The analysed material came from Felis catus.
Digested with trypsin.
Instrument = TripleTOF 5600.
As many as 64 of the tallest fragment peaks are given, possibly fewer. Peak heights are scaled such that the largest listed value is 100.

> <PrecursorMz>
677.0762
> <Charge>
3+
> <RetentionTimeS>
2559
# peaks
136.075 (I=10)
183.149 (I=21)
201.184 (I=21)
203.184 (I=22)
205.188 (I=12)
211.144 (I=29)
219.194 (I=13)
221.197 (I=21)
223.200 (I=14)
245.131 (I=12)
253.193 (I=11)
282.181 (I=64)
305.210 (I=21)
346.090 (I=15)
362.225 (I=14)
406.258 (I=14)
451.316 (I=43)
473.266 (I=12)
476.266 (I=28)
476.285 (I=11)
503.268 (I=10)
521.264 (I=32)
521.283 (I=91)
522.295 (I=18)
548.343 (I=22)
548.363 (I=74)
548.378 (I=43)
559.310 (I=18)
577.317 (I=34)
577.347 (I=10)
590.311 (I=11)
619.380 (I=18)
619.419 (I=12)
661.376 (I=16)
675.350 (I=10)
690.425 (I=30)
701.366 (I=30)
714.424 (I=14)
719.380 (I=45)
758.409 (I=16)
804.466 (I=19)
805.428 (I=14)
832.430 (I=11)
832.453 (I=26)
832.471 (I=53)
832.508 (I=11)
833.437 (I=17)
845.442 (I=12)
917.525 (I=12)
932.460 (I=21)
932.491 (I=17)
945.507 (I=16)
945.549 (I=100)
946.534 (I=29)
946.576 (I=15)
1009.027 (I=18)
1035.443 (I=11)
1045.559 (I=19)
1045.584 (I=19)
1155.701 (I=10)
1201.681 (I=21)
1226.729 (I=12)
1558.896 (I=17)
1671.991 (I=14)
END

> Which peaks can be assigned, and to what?
945.55 b6, 521.28 b2, 282.18 internal PLA, 832.47 b5, 719.38 b4, 548.38 y2, 451.32 y1, 701.37 b4-H2O, 305.21 intact tag, 406.26 b1, 1226.73 b9, 619.42 y3, 503.27 b2-H2O, 1155.70 b8

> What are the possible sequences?
[+304.2054]-TDPTLIPLALAAPK[+304.2054]
Certainty: high